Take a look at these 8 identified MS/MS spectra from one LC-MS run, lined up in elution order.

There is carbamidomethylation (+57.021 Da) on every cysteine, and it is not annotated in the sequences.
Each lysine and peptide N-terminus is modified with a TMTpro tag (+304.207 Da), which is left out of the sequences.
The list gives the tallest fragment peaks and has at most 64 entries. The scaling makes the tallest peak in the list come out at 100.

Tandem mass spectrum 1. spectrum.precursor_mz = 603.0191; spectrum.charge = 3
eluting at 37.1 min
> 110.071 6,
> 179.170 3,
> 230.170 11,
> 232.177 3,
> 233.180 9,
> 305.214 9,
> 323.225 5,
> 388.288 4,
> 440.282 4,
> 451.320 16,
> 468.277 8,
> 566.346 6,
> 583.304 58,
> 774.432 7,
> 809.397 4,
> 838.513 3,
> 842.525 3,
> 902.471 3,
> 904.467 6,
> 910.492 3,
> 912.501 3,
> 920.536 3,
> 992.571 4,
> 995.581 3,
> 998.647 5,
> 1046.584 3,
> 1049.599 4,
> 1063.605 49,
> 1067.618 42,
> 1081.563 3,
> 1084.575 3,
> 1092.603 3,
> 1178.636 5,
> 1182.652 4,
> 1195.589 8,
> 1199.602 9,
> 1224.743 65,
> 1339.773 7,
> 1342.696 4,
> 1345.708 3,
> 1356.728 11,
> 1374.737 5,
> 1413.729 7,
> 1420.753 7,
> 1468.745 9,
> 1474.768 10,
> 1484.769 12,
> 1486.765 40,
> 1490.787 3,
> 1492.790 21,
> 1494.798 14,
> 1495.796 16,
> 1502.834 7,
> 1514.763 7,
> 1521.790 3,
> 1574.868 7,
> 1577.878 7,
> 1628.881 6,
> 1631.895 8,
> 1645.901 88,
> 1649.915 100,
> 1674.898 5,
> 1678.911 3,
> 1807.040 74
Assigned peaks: 305.21 whole tag, 440.28 a1, 451.32 y1, 468.28 b1, 566.35 y2, 583.30 b2, 774.43 internal DPEK, 809.40 b4, 998.65 y3, 1224.74 y5, 1339.77 y6, 1356.73 b6, 1807.04 precursor
Rank 1: YDPEKDK
Confidence: very strong
Could also be: none
Mass error: +0.5 ppm
Explained intensity: 32%
Cleavages seen: 5 of 6
Source protein: Shisa family member 6 (Shisa6, A0A8I6AEE6)
Neutral mass: 1806.035 Da
Stretches of unproven order: P3-E4

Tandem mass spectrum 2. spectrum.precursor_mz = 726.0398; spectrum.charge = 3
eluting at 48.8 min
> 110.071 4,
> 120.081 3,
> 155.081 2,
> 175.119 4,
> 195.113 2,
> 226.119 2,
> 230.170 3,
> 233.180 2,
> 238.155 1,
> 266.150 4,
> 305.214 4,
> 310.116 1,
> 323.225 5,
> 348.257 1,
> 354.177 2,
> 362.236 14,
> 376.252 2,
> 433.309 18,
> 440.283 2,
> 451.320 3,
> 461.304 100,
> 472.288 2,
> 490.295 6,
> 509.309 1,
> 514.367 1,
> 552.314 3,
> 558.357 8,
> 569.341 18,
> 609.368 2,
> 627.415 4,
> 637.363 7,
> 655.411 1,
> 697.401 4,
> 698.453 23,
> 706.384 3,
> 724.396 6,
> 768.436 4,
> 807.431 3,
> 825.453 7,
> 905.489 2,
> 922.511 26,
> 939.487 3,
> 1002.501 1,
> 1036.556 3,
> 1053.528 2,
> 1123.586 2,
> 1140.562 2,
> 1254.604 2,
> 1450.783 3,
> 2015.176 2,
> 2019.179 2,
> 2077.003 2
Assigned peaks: 120.08 imm F, 175.12 y1, 226.12 internal PGA, 305.21 whole tag, 348.26 a1, 354.18 internal PGAQ, 376.25 b1, 472.29 y4, 490.30 b2, 552.31 y5-NH3, 569.34 y5, 609.37 a3, 637.36 b3, 697.40 y6, 706.38 b4-H2O, 724.40 b4, 768.44 y7, 807.43 b5-H2O, 905.49 y9-NH3, 922.51 y9, 939.49 b6, 1036.56 y10, 1053.53 b7, 1123.59 y11, 1140.56 b8, 1254.60 b9
Rank 1: ANFSTNNSNPGAQPPSLR
Confidence: very strong
Could also be: none
Mass error: -0.8 ppm
Explained intensity: 35%
Cleavages seen: 13 of 17
Source protein: Activated CDC42 kinase 1 (Tnk2, Q5U2X5)
Neutral mass: 2175.098 Da
Stretches of unproven order: T5-N6, P10-G11, P15-L17

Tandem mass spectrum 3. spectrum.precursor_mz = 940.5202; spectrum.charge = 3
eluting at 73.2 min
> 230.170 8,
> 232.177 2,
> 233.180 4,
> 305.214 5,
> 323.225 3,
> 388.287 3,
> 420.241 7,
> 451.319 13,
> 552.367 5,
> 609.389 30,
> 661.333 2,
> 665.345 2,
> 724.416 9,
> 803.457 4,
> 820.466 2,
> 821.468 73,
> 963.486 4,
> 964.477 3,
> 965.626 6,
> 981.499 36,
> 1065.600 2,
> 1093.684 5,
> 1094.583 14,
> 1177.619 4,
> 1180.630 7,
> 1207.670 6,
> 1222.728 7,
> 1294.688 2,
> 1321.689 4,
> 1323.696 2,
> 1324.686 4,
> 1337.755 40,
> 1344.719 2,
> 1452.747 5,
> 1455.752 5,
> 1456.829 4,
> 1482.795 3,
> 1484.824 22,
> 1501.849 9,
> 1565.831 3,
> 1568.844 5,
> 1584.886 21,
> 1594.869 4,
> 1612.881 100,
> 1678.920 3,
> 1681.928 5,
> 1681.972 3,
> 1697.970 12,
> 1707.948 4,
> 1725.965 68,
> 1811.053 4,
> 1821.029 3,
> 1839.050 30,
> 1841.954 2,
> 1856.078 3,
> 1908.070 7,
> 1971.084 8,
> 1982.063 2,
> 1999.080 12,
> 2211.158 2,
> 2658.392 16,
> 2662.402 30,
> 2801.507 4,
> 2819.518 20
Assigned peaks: 305.21 whole tag, 420.24 b1, 451.32 y1, 552.37 y2, 609.39 y3, 724.42 y4, 803.46 y5-H2O, 821.47 y5, 963.49 y6-H2O, 964.48 y6-NH3, 965.63 b3, 981.50 y6, 1093.68 b4, 1094.58 y7, 1207.67 y8, 1222.73 b5, 1337.76 b6, 1456.83 a7, 1482.80 y10, 1484.82 b7, 1584.89 a8, 1594.87 b8-H2O, 1612.88 b8, 1697.97 a9, 1707.95 b9-H2O, 1725.97 b9, 1811.05 a10, 1821.03 b10-H2O, 1839.05 b10, 1971.08 a11, 1982.06 b11-NH3, 1999.08 b11, 2211.16 b13
Rank 1: DLKQEDFQLLCPDGTK
Confidence: very strong
Could also be: none
Mass error: +1.1 ppm
Explained intensity: 77%
Cleavages seen: 14 of 15
Neutral mass: 2818.539 Da
Stretches of unproven order: L2-K3

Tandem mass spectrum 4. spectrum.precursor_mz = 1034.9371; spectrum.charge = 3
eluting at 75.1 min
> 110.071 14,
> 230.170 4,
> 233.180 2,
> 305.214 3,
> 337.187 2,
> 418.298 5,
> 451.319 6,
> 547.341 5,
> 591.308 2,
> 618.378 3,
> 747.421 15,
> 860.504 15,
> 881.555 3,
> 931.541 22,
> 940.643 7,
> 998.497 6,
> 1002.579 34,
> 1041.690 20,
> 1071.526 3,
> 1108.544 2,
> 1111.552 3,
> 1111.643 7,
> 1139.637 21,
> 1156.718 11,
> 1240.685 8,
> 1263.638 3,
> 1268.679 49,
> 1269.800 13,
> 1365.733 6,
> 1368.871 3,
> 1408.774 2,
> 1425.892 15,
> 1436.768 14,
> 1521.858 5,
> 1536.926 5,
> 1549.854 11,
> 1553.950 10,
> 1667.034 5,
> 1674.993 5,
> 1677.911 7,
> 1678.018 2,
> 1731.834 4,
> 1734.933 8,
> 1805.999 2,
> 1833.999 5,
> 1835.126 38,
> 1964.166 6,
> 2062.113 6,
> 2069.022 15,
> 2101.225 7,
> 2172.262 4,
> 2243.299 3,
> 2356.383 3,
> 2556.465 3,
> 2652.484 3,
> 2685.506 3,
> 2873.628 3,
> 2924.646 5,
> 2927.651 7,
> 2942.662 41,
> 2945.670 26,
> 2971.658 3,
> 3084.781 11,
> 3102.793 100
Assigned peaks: 110.07 imm H, 305.21 whole tag, 418.30 b1, 451.32 y1, 547.34 b2, 618.38 b3, 747.42 b4, 860.50 b5, 931.54 b6, 940.64 y3, 1002.58 b7, 1041.69 y4, 1111.64 a8, 1139.64 b8, 1156.72 y5, 1240.69 a9, 1268.68 b9, 1269.80 y6, 1365.73 b10, 1368.87 y7, 1408.77 a11, 1425.89 y8, 1436.77 b11, 1521.86 a12, 1536.93 y9-NH3, 1549.85 b12, 1553.95 y9, 1667.03 y10, 1677.91 b13, 1734.93 b14, 1806.00 a15, 1834.00 b15, 1835.13 y12, 1964.17 y13, 2062.11 b17, 2101.23 y14, 2172.26 y15, 2243.30 y16, 2356.38 y17, 2556.47 y19, 2652.48 b20, 2685.51 y20, 3102.79 precursor
Rank 1: LEAELAAHEPAIQGVLDTGKK
Confidence: very strong
Could also be: none
Mass error: -0.4 ppm
Explained intensity: 78%
Cleavages seen: 19 of 20
Neutral mass: 3101.789 Da
Stretches of unproven order: G19-K20

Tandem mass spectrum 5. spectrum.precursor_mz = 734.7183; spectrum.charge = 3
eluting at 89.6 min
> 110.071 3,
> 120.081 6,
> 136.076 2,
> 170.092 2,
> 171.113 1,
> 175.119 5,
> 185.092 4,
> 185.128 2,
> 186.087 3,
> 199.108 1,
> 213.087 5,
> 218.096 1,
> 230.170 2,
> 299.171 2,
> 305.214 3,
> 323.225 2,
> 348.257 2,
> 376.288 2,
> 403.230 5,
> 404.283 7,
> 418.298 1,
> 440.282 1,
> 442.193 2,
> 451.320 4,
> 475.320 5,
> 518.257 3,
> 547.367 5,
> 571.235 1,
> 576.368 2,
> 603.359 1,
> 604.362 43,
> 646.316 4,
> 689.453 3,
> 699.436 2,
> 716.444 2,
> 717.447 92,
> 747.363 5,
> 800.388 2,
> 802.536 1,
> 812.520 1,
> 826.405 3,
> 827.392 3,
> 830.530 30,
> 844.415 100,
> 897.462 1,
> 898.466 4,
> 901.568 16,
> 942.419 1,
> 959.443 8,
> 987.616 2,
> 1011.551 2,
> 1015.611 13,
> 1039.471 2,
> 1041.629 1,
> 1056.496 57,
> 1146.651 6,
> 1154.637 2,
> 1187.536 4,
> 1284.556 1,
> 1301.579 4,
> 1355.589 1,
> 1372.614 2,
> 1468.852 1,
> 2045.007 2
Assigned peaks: 171.11 internal PT-CO, 175.12 y1, 185.09 internal PD-CO, 185.13 internal LA, 186.09 internal AN, 199.11 internal PT, 213.09 internal PD, 299.17 internal LAN, 305.21 whole tag, 376.29 a1, 403.23 y3, 404.28 b1, 442.19 internal DPTQ, 475.32 b2, 518.26 y4, 571.24 internal PTQDE, 576.37 a3, 604.36 b3, 646.32 y5, 689.45 a4, 699.44 b4-H2O, 717.45 b4, 747.36 y6, 802.54 a5, 812.52 b5-H2O, 826.41 y7-H2O, 827.39 y7-NH3, 830.53 b5, 844.42 y7, 901.57 b6, 942.42 y8-NH3, 959.44 y8, 987.62 a7, 1015.61 b7, 1039.47 y9-NH3, 1056.50 y9, 1146.65 b8, 1187.54 y10, 1284.56 y11-NH3, 1301.58 y11, 1355.59 y12-NH3, 1372.61 y12
Rank 1: VAELLANMPDPTQDEVR
Confidence: very strong
Could also be: none
Mass error: +0.4 ppm
Explained intensity: 90%
Cleavages seen: 15 of 16
Neutral mass: 2201.133 Da
Stretches of unproven order: E15-V16

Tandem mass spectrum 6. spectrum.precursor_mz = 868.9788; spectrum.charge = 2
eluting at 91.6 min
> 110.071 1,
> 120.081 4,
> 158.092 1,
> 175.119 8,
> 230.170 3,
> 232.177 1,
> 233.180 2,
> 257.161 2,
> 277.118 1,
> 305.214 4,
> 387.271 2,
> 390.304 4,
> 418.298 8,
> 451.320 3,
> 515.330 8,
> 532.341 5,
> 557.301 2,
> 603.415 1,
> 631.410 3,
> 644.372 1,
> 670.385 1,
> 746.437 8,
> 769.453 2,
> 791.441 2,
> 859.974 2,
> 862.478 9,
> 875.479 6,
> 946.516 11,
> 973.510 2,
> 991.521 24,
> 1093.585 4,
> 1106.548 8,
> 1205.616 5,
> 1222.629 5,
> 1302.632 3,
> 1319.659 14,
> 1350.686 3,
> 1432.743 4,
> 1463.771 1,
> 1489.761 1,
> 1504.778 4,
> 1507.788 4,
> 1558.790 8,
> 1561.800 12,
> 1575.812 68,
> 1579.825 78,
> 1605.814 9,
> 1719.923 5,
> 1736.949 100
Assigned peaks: 120.08 imm F, 158.09 y1-NH3, 175.12 y1, 257.16 y2-NH3, 305.21 whole tag, 387.27 y3, 390.30 a1, 418.30 b1, 515.33 y4, 532.34 b2, 603.42 a3, 631.41 b3, 644.37 y5, 746.44 b4, 791.44 y6, 859.97 precursor-H2O^2+, 862.48 y7, 875.48 b5, 946.52 b6, 973.51 y8-H2O, 991.52 y8, 1093.59 b7, 1106.55 y9, 1205.62 y10, 1222.63 b8, 1302.63 y11-NH3, 1319.66 y11, 1350.69 b9, 1463.77 b10, 1736.95 precursor
Rank 1: LNVDEAFEQLVR
Confidence: very strong
Could also be: none
Mass error: +0.1 ppm
Explained intensity: 55%
Cleavages seen: 11 of 11
Source protein: Ras-related protein R-Ras (Rras, D3Z8L7)
Neutral mass: 1735.943 Da
Stretches of unproven order: none

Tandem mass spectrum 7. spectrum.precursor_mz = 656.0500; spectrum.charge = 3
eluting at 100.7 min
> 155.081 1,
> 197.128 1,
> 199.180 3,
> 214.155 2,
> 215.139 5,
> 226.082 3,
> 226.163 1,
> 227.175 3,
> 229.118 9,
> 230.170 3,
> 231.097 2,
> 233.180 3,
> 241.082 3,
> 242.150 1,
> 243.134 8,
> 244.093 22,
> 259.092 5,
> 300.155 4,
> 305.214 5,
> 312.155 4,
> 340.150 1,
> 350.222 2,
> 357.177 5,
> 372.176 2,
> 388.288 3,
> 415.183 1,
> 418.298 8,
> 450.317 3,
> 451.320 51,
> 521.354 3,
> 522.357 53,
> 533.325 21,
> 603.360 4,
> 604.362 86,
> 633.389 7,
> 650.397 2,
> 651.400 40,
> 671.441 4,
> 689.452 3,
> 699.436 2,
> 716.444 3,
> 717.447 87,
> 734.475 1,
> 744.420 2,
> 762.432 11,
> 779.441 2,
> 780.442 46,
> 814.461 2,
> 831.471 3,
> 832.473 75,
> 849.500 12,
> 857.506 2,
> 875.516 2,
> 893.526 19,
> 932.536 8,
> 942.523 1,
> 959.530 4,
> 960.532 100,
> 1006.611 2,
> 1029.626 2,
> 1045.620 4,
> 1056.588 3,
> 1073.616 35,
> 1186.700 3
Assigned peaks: 199.18 internal LL-CO, 214.16 internal QL-CO, 215.14 internal LE-CO, 226.16 y1^2+, 227.18 internal LL, 229.12 internal LD, 231.10 internal EE-CO, 241.08 internal EE-H2O, 242.15 internal QL, 243.13 internal LE, 244.09 internal DQ, 259.09 internal EE, 300.16 internal DAL, 305.21 whole tag, 357.18 internal LDQ, 372.18 internal LEE, 415.18 internal DALD, 418.30 b1, 451.32 y1, 522.36 y2, 533.33 b2, 604.36 b3, 633.39 y3-H2O, 651.40 y3, 689.45 a4, 699.44 b4-H2O, 717.45 b4, 762.43 y4-H2O, 780.44 y4, 814.46 b5-H2O, 832.47 b5, 875.52 y5-H2O, 893.53 y5, 932.54 a6, 942.52 b6-H2O, 960.53 b6, 1006.61 y6, 1045.62 a7, 1056.59 b7-NH3, 1073.62 b7, 1186.70 b8
Rank 1: LDALDQLLEEAK
Confidence: very strong
Could also be: none
Mass error: +0.1 ppm
Explained intensity: 92%
Cleavages seen: 11 of 11
Neutral mass: 1965.128 Da
Stretches of unproven order: none

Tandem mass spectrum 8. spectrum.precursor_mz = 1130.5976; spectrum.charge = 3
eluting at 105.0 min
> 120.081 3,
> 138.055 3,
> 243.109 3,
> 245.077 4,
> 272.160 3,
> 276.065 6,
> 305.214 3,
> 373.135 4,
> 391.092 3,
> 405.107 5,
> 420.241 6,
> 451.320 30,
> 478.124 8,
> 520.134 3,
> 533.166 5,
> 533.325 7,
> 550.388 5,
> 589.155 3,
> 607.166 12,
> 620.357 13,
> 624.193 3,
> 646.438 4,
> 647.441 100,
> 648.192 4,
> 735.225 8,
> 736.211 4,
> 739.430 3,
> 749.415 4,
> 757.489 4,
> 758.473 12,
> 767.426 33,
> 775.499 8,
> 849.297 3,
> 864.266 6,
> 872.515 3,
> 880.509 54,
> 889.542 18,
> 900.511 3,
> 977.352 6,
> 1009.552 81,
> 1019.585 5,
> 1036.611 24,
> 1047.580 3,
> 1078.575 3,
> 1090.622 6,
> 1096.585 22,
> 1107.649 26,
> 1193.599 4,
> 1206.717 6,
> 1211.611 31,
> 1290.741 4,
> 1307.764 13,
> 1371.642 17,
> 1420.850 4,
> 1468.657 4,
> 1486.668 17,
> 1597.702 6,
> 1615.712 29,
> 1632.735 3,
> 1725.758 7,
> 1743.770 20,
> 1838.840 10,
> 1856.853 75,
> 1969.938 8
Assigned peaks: 120.08 imm F, 243.11 internal NQ, 245.08 internal DE, 272.16 internal TVA, 276.07 internal DC, 305.21 whole tag, 373.14 internal DEQ, 391.09 internal DCD, 405.11 internal CDE, 420.24 b1, 451.32 y1, 478.12 internal SDCD, 520.13 internal DCDE, 533.17 internal CDEQ, 533.33 b2, 550.39 y2, 620.36 b3, 647.44 y3, 739.43 a4, 749.42 b4-H2O, 757.49 y4-H2O, 758.47 y4-NH3, 767.43 b4, 775.50 y4, 872.52 y5-NH3, 880.51 b5, 889.54 y5, 1009.55 b6, 1019.59 y6-NH3, 1036.61 y6, 1078.58 b7-H2O, 1090.62 y7-NH3, 1096.59 b7, 1107.65 y7, 1193.60 b8-H2O, 1206.72 y8, 1211.61 b8, 1290.74 y9-NH3, 1307.76 y9, 1371.64 b9, 1420.85 y10, 1468.66 b10-H2O, 1486.67 b10, 1597.70 b11-H2O, 1615.71 b11, 1725.76 b12-H2O, 1743.77 b12, 1838.84 b13-H2O, 1856.85 b13, 1969.94 b14
Rank 1: DLSFLESDCDEQLLITVAFNQPVK
Confidence: very strong
Could also be: none
Mass error: -0.3 ppm
Explained intensity: 92%
Cleavages seen: 23 of 23
Source protein: Thioredoxin-like protein 1 (Txnl1, Q920J4)
Neutral mass: 3388.771 Da
Stretches of unproven order: none

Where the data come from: Sample from Rattus norvegicus. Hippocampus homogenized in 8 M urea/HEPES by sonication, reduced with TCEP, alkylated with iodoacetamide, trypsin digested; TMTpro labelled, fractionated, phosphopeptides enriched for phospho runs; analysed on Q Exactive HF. The sample was digested using trypsin. Instrument: Q Exactive HF.